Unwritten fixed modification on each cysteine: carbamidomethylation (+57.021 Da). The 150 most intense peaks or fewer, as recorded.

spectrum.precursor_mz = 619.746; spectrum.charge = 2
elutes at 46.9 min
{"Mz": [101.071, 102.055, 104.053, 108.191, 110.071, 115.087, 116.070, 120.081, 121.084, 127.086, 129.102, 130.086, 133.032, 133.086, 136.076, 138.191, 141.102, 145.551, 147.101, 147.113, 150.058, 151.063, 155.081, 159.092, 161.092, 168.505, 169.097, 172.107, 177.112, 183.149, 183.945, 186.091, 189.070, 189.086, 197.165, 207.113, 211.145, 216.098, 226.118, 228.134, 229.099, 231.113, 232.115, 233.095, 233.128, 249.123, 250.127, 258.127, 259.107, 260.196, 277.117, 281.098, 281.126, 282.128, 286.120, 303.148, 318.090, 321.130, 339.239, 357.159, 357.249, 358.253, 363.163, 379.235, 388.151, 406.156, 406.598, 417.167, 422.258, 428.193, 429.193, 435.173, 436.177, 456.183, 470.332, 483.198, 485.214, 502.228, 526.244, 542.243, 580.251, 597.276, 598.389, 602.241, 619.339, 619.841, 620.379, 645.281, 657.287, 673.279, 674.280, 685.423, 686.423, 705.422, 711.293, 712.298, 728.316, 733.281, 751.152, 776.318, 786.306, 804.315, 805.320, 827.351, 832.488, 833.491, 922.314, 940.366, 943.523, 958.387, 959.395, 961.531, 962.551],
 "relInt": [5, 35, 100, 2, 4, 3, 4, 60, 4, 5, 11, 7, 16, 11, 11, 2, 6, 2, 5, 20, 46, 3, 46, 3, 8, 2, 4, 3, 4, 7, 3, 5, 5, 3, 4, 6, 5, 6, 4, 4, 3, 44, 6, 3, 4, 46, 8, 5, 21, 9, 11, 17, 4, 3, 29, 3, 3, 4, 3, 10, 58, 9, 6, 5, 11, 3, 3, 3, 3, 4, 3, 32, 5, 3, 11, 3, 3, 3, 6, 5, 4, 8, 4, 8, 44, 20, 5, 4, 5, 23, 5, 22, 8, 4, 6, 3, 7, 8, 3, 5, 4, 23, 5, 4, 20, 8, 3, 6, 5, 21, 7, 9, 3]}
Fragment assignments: 150.058 [y1+ +M] | 281.098 [y2+ +M] | 435.173 [y4+ +PG] | 169.097 [b2+ +AP] | 357.159 [b4+ +MG] | 428.193 [b5+ +A] | 485.214 [b6+ +G] | 542.243 [b7+ +G] | 673.279 [b8+ +M] | 804.315 [b9+ +M] | 958.387 [b11+ +PG] | 786.306 [b9-H2O+] | 141.102 [a2+] | 645.281 [a8+] | 286.120 [internal-PMG] | 104.053 [imm(M)] | 151.063 [y1+ isotope] | 436.177 [y4+ isotope] | 674.280 [b8+ isotope] | 805.320 [b9+ isotope] | 959.395 [b11+ isotope]
Potential peptides:
1. APMGAGGMMPGMM	confident
Modified residues: none | Monoisotopic mass: 1237.4786 Da | Bonds covered: 9 of 12 | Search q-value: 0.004 | Observed mass: 1237.477 Da | Order not fixed by the main ion series: A1-P2, M3-G4, P10-G11

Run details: The proteins had been digested by trypsin. Spectra were recorded on Q Exactive HF using HCD fragmentation.